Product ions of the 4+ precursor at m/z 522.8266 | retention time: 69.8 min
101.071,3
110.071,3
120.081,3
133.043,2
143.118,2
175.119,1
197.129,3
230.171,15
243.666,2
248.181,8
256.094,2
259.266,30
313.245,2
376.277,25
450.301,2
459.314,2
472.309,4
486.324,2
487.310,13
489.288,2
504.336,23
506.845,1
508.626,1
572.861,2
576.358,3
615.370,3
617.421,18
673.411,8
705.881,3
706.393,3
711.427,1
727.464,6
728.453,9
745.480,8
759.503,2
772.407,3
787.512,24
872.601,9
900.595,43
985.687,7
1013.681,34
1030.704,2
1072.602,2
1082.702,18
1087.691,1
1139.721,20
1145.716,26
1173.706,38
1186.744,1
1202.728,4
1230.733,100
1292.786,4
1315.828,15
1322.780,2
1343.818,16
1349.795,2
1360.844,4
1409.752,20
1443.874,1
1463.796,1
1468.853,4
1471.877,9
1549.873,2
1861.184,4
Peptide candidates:
1. [TMT6plex]-K[TMT6plex]AELLC[Carbamidomethyl]GIQLQK[TMT6plex] (very high)
Modifications: a TMT 6/10/11-plex tag on the N-terminus, a TMT 6/10/11-plex tag on K1, carbamidomethylation on C6 and a TMT 6/10/11-plex tag on K12 | Calculated mass: 2087.2745 Da | Cleavages seen: 9 of 11 | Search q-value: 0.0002 | Protein: UPF0637 protein YktB (yktB, Q45498) | Location: 166-177
Assigned peaks: immonium Q 101.071; immonium C(cam) 133.043; intact tag 230.171; y1 376.277; y2-18 486.324; y2-17 487.310; y2 504.336; y3 617.421; y4-17 728.453; y4 745.480; b3 787.512; a4 872.601; b4 900.595; a5 985.687; b5 1013.681; a6 1145.716; b6 1173.706; b7 1230.733; a8 1315.828; b8 1343.818; a9 1443.874; b9 1471.877

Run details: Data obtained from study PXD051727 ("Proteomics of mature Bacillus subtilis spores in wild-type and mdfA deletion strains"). The biological source of the sample is Bacillus subtilis PY79. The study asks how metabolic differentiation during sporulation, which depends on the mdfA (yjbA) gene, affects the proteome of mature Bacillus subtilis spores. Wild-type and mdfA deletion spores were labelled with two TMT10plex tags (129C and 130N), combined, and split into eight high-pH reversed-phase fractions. Experimental condition: strain: PY79; material: mature spores; extract: high pH reversed-phase peptide fraction; fraction: 7. Peptides were generated by digestion with trypsin. MS used: Orbitrap Fusion.